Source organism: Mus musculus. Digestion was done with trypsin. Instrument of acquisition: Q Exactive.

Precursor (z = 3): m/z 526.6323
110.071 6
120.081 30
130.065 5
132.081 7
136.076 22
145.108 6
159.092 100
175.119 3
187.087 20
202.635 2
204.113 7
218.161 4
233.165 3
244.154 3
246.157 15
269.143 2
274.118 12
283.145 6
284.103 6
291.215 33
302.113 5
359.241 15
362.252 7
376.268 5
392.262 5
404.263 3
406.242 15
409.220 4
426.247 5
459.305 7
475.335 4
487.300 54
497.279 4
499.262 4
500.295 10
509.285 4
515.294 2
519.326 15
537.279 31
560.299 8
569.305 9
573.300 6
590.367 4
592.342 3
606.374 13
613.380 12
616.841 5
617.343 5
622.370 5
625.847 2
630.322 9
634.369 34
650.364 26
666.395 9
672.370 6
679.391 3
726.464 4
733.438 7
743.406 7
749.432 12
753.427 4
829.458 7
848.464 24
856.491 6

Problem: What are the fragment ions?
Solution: y1 = 291.215, y2 = 406.242, y3 = 519.326, y4 = 666.395, y5 = 829.458, b1 = 246.157, b2 = 409.220, b3 = 537.279, b4 = 650.364, b5 = 749.432, a1 = 218.161, a3 = 509.285, a4 = 622.370, F immonium = 120.081, Y immonium = 136.076, whole tag = 145.108

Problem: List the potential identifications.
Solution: {"[iTRAQ4plex]-TYQLVYFLDK[iTRAQ4plex]": "99%"}

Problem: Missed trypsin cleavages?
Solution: No missed sites.